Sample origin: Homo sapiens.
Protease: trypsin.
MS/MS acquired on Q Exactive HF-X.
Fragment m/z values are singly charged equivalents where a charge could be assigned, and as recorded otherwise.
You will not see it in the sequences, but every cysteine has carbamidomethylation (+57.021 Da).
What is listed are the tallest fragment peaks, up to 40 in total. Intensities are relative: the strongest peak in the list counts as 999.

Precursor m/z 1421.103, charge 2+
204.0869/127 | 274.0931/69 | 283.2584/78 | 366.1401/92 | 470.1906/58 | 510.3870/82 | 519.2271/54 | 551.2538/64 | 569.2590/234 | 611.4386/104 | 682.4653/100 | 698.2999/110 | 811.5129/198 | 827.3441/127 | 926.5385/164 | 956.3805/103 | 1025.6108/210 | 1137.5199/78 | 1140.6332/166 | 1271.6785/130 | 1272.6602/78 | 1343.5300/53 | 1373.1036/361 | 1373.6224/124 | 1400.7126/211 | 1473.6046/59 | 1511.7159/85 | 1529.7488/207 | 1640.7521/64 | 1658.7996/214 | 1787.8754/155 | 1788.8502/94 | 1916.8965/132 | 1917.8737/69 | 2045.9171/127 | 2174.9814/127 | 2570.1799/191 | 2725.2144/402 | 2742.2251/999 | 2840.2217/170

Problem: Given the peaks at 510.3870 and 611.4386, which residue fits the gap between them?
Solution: For a gap of 101.0516, the match is threonine (T), with residue mass 101.0477.

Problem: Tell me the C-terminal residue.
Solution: Lysine, K.

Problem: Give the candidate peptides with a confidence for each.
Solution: GDLS[+79.9663]DVEEEEEEEMDVDEATGAVK[+4.0251]K[+4.0251]
Probability correct: 0.99

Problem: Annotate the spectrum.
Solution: 283.26 [y2], 470.19 [b5-H3PO4], 510.39 [y5], 569.26 [b6-H3PO4], 611.44 [y6], 682.47 [y7], 698.30 [b7-H3PO4], 811.51 [y8], 827.34 [b8-H3PO4], 926.54 [y9], 956.38 [b9-H3PO4], 1025.61 [y10], 1137.52 [y20++], 1140.63 [y11], 1271.68 [y12], 1343.53 [b12-H3PO4], 1400.71 [y13], 1529.75 [y14], 1658.80 [y15], 1787.88 [y16], 1916.90 [y17], 2045.92 [y18], 2174.98 [y19]

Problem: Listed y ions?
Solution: y2, y5, y6, y7, y8, y9, y10, y11, y12, y13, y14, y15, y16, y17, y18, y19 and y20.

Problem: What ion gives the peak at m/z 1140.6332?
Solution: Peak m/z 1140.6332 -> y11: the last 11 residues (DVDEATGAVKK), charge 1+.

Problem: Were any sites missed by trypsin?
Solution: No, none.